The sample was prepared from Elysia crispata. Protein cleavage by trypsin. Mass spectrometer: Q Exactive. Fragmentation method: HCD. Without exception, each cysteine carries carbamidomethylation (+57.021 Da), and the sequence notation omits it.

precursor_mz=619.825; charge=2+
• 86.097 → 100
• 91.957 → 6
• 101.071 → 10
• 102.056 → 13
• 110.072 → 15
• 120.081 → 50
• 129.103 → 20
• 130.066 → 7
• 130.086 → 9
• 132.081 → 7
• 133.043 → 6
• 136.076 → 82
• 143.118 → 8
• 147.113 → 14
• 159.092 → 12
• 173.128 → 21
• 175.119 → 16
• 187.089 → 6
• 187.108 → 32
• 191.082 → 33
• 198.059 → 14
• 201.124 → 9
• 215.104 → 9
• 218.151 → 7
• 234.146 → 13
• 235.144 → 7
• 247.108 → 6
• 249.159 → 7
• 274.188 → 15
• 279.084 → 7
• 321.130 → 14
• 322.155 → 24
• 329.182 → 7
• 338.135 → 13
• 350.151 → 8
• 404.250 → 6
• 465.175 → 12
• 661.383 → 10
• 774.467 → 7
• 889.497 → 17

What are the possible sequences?
YWDLGLSAVSK (very high)

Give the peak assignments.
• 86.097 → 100 immonium L/I
• 91.957 → 6 unknown
• 101.071 → 10 unknown
• 102.056 → 13 unknown
• 110.072 → 15 unknown
• 120.081 → 50 unknown
• 129.103 → 20 y1-H2O
• 130.066 → 7 unknown
• 130.086 → 9 y1-NH3
• 132.081 → 7 unknown
• 133.043 → 6 unknown
• 136.076 → 82 immonium Y
• 143.118 → 8 unknown
• 147.113 → 14 y1
• 159.092 → 12 immonium W
• 173.128 → 21 internal LS-CO
• 175.119 → 16 unknown
• 187.089 → 6 unknown
• 187.108 → 32 internal VS
• 191.082 → 33 unknown
• 198.059 → 14 unknown
• 201.124 → 9 internal LS
• 215.104 → 9 unknown
• 218.151 → 7 unknown
• 234.146 → 13 y2
• 235.144 → 7 unknown
• 247.108 → 6 unknown
• 249.159 → 7 unknown
• 274.188 → 15 unknown
• 279.084 → 7 unknown
• 321.130 → 14 unknown
• 322.155 → 24 a2
• 329.182 → 7 internal GLSA
• 338.135 → 13 unknown
• 350.151 → 8 b2
• 404.250 → 6 y4
• 465.175 → 12 b3
• 661.383 → 10 y7
• 774.467 → 7 y8
• 889.497 → 17 y9

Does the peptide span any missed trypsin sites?
There are none.

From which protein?
UDP-N-acetylglucosamine diphosphorylase (RRG08_032595, A0AAE1CQJ9), residues 89 to 99.

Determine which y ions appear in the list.
y1, y2, y4, y7, y8 and y9.

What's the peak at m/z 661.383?
At m/z 661.383 the ion is y7, which denotes the last 7 residues (GLSAVSK), charge 1+.